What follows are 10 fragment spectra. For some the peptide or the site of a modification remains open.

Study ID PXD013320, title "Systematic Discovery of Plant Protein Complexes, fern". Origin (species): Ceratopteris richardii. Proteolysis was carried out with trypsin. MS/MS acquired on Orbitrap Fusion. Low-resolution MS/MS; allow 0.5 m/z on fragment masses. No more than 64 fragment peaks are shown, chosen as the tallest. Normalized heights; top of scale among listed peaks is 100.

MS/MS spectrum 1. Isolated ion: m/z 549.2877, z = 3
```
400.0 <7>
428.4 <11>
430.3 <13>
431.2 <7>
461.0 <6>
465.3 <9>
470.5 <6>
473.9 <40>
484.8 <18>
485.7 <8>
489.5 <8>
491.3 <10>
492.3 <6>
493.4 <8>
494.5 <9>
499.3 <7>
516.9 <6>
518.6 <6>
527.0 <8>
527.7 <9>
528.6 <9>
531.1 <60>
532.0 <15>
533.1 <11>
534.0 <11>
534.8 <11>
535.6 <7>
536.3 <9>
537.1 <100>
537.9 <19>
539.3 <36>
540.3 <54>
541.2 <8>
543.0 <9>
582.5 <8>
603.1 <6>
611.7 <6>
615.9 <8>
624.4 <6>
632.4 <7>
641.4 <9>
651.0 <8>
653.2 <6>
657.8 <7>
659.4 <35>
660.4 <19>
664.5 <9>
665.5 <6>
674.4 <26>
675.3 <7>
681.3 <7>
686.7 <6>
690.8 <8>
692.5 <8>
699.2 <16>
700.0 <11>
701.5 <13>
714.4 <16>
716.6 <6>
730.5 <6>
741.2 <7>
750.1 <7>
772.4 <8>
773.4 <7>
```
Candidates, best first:
  YYATTVSSLNDVLAK via the M+1 peak [very strong, 99%]
Molecular formula: C74H117N17O25
Explained intensity: 17%
Protein's organism: Ceratopteris richardii
Order not shown by the fragments: Y1-T4, T5-V6, N10-L13, A14-K15
Assigned peaks: 430.3: y4 or y8²⁺; 473.9: y9²⁺; 499.3: b4; 543.0: precursor-H2O³⁺; 659.4: y6; 660.4: y6 iso1; 714.4: b13²⁺; 772.4: y7

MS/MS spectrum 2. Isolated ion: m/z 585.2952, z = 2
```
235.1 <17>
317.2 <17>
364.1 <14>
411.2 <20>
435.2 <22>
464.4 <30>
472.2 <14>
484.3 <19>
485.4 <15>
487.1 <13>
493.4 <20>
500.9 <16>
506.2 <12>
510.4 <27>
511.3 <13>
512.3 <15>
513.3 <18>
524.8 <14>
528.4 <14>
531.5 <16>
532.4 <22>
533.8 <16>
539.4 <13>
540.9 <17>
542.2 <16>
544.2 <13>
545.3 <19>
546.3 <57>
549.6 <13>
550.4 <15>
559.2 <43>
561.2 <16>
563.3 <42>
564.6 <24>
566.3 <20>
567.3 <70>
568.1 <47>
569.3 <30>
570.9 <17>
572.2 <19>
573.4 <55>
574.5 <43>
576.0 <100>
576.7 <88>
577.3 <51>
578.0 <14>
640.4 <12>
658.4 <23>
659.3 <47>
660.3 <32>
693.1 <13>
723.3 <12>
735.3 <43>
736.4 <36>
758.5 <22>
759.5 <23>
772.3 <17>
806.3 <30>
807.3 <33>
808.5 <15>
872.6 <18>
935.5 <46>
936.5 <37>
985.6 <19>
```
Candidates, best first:
  YAEAN[+0.9840]GLGFVK [strong, 90%]
Molecular formula: C54H80N12O17
Explained intensity: 18%
Protein's organism: Ceratopteris richardii
Order not shown by the fragments: Y1-A2, N5-G6, L7-K11
Assigned peaks: 235.1: b2; 364.1: b3; 435.2: b4; 563.3: y5; 576.0: precursor-H2O²⁺; 735.3: y7; 806.3: y8; 935.5: y9

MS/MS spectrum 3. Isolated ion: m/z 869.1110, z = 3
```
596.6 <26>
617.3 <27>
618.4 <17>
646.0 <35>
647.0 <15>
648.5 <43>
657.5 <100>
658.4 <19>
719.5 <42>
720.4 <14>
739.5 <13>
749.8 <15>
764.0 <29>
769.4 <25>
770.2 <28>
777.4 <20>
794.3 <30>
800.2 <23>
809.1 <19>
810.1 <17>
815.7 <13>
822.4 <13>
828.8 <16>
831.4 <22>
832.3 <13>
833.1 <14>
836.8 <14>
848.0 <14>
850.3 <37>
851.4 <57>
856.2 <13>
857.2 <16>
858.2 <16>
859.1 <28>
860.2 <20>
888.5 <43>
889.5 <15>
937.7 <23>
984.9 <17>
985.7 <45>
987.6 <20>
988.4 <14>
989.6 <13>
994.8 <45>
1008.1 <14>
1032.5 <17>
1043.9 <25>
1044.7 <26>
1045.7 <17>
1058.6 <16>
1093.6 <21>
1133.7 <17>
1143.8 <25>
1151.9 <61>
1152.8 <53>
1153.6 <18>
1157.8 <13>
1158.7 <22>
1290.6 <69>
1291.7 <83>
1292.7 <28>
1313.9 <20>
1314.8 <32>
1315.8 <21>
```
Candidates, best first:
  AVADEHGWDPLVPGTAVGTLVEVDR via the M+2 peak [strong, 90%]
Molecular formula: C115H179N31O38
Explained intensity: 27%
Protein's organism: Ceratopteris richardii
Order not shown by the fragments: A1-V12, P13-T15, E22-V23, D24-R25
Assigned peaks: 617.3: y5; 646.0: b12²⁺; 657.5: y13²⁺; 809.1: b16²⁺; 831.4: y7; 832.3: y7 iso1; 888.5: y8; 889.5: y8 iso1; 937.7: b19²⁺; 987.6: y9; 988.4: y9 iso1; 1043.9: b21²⁺; 1058.6: y10; 1157.8: b23²⁺; 1290.6: b12

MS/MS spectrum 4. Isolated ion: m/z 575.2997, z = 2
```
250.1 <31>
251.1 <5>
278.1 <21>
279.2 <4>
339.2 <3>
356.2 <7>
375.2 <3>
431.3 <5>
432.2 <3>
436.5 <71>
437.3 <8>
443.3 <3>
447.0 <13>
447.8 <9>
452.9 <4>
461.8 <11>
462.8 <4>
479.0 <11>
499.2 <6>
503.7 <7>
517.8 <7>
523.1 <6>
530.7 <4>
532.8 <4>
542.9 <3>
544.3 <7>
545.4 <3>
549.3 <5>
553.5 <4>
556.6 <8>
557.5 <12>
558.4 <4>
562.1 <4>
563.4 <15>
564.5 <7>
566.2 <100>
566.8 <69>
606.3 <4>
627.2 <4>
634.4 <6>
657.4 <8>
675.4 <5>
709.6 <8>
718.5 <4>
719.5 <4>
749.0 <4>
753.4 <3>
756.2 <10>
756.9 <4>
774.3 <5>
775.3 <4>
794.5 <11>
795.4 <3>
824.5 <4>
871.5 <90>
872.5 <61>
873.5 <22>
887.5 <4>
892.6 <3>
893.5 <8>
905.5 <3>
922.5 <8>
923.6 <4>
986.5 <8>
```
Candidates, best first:
  NYPVMIQAGR via the M+1 peak [very strong, 98%]
Molecular formula: C50H81N15O14S
Explained intensity: 52%
Order not shown by the fragments: N1-Y2, Q7-R10
Assigned peaks: 250.1: a2; 278.1: b2; 375.2: b3; 431.3: y4; 436.5: y8²⁺; 544.3: y5; 545.4: y5 iso1; 566.2: precursor-H2O²⁺; 657.4: y6-H2O; 675.4: y6; 718.5: b6; 774.3: y7; 871.5: y8; 872.5: y8 iso1

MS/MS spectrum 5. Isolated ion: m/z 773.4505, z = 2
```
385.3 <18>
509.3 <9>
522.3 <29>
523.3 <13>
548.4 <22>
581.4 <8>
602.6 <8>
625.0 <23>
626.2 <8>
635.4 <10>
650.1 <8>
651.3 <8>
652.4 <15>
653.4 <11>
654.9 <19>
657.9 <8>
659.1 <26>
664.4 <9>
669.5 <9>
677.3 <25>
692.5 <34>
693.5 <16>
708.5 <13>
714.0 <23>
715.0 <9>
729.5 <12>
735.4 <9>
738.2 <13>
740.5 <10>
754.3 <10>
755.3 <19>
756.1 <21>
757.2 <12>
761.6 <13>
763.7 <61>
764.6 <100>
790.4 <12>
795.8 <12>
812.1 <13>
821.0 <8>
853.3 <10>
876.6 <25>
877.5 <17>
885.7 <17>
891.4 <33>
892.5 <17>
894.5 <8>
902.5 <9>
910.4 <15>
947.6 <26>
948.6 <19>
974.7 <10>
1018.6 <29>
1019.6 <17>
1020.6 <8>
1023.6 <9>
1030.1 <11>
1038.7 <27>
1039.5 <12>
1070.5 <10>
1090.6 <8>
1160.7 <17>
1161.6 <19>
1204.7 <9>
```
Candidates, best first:
  EVLNAAAIAGIHPLR via the M+1 peak [very strong, 99%]
Molecular formula: C69H117N21O19
Explained intensity: 34%
Protein's organism: Ceratopteris richardii
Order not shown by the fragments: N4-A5, I8-A9, P13-R15
Assigned peaks: 385.3: y3; 509.3: b5-H2O; 522.3: y4; 523.3: y4 iso1; 581.4: b6-NH3; 602.6: y12²⁺; 635.4: y5; 652.4: b7-NH3; 659.1: y13²⁺; 669.5: b7; 692.5: y6; 693.5: y6 iso1; 708.5: y14²⁺; 876.6: y8; 877.5: y8 iso1; 947.6: y9; 948.6: y9 iso1; 1018.6: y10; 1019.6: y10 iso1; 1023.6: b11; 1160.7: b12

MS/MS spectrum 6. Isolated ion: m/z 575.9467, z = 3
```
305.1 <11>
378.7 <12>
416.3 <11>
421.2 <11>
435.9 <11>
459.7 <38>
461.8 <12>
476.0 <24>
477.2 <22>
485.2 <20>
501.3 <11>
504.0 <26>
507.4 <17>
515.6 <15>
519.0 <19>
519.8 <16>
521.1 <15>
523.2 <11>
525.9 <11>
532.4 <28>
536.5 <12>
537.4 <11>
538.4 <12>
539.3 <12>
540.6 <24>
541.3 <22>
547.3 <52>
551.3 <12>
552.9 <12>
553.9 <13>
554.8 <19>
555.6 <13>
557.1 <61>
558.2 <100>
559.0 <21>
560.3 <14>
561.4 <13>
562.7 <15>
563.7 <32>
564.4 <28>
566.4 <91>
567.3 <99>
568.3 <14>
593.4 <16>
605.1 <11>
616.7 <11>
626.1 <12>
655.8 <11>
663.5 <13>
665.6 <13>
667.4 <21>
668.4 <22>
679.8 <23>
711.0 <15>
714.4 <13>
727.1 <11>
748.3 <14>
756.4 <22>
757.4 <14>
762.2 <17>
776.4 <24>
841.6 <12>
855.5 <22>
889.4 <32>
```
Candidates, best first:
  VMTPAEQLVYAMDEK via the M+1 peak [very weak, 35%]
Assigned peaks: 435.9: b8²⁺; 485.2: b9²⁺ or y8²⁺; 593.4: y5 or b11-H2O²⁺; 756.4: y6; 855.5: y7

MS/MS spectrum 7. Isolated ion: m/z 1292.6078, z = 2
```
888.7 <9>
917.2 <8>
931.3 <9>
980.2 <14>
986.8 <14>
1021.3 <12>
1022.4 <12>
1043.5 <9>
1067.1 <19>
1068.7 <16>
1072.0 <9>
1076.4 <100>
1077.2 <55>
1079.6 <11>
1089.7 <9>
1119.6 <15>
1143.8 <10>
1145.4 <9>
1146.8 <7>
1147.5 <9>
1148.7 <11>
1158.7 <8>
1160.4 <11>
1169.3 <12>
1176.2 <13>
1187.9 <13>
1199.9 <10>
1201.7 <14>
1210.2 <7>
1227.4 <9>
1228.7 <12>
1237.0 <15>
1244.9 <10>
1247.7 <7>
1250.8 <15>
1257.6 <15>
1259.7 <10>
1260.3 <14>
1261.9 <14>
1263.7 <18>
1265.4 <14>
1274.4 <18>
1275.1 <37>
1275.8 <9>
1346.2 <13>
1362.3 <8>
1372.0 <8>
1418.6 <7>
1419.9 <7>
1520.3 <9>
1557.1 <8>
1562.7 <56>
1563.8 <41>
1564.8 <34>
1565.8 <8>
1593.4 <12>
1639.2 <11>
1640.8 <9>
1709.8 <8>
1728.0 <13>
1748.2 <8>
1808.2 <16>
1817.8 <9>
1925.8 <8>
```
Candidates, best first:
  VSFVPESQFPSDNYSSFNIAGYK via the M+1 peak [weak, 55%]
Assigned peaks: 986.8: y9; 1021.3: b9; 1076.4: y19²⁺; 1263.7: y11; 1562.7: y14; 1563.8: y14 iso1; 1709.8: y15

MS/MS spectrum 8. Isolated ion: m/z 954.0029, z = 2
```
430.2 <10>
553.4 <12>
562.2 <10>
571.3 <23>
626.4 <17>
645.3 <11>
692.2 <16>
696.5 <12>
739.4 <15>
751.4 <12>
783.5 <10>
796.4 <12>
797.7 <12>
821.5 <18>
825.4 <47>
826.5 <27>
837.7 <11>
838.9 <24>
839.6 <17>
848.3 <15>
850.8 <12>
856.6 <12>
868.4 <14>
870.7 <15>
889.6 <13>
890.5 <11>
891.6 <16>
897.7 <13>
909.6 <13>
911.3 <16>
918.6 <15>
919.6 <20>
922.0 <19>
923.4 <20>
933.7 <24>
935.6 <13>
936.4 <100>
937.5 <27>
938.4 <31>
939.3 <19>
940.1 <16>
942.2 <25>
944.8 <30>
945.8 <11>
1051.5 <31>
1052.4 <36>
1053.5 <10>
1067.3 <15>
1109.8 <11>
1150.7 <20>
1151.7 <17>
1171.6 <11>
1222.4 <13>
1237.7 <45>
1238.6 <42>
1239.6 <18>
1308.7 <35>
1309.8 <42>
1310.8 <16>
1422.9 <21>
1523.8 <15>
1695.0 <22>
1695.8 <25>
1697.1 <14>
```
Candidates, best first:
  IVN[+0.9840]GTLASVILEEDFTGK [very weak, 30%]
Assigned peaks: 571.3: a6; 696.5: y6; 739.4: b8-H2O; 825.4: y7; 826.5: y7 iso1; 856.6: b9; 897.7: y17²⁺; 938.4: y8; 939.3: y8 iso1; 944.8: precursor-H2O²⁺; 1051.5: y9; 1150.7: y10; 1151.7: y10 iso1; 1237.7: y11; 1238.6: y11 iso1; 1308.7: y12; 1695.0: y16; 1695.8: y16 iso1

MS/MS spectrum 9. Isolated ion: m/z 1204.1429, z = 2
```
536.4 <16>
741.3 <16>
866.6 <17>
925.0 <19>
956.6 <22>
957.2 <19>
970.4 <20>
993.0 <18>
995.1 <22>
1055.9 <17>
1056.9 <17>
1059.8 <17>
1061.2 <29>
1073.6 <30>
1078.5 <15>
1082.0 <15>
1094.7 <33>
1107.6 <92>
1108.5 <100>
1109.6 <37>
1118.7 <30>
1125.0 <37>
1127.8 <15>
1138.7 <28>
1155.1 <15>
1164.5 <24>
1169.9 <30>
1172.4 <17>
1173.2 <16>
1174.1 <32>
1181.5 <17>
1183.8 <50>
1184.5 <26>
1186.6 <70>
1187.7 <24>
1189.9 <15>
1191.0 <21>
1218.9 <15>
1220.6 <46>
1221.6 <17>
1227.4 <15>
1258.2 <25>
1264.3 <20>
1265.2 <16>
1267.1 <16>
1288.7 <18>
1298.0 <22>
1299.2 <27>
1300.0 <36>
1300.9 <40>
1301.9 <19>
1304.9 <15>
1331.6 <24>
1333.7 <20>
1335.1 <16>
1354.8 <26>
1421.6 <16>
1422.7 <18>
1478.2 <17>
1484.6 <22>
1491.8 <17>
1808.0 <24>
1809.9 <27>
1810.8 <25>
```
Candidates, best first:
  LGPAM[+15.9949]LPYTLLIPSSGGEGLTFR via the M+1 peak [strong, 85%]
Molecular formula: C110H176N26O32S
Explained intensity: 25%
Protein's organism: Ceratopteris richardii
Order not shown by the fragments: L1-G2, P3-L6, P7-L10, P13-G19, L20-R23
Assigned peaks: 536.4: y4; 1073.6: b10; 1107.6: y11; 1118.7: y21²⁺; 1186.6: b11; 1187.7: b11 iso1; 1220.6: y12; 1221.6: y12 iso1; 1300.0: b12; 1333.7: y13; 1808.0: y17

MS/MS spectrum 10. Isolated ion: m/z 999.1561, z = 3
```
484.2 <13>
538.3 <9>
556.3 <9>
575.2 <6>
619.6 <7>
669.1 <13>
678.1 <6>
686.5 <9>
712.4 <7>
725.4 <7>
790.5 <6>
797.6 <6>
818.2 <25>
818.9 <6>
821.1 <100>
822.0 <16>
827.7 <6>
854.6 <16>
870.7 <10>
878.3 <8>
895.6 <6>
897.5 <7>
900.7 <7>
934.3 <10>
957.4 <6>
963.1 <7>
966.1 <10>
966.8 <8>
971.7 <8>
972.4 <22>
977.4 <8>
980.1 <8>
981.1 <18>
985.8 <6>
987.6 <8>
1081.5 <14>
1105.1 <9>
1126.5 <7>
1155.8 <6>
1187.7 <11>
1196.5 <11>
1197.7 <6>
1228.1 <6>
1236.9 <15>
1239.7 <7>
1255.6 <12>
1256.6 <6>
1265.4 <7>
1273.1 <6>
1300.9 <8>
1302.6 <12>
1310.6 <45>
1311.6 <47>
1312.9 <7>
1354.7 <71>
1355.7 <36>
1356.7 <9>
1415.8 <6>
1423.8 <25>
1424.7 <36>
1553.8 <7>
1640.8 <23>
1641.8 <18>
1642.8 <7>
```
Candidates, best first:
  SYEHPLQEVTAVPQIDSQGQTYGATFK via the M+1 peak [strong, 90%]
Molecular formula: C133H200N34O45
Explained intensity: 45%
Protein's organism: Ceratopteris richardii
Order not shown by the fragments: S1-H4, P5-A11, P13-Q14, S17-Q18, G19-T21, G23-A24, T25-F26
Assigned peaks: 686.5: y6; 790.5: b14²⁺; 821.1: y15²⁺; 870.7: y16²⁺; 895.6: b16-H2O²⁺; 972.4: y9; 1187.7: y11; 1236.9: b22²⁺; 1239.7: y23²⁺; 1255.6: b11; 1256.6: b11 iso1; 1300.9: b24²⁺; 1302.6: y12; 1354.7: b12; 1355.7: b12 iso1; 1424.7: b26²⁺; 1640.8: y15; 1641.8: y15 iso1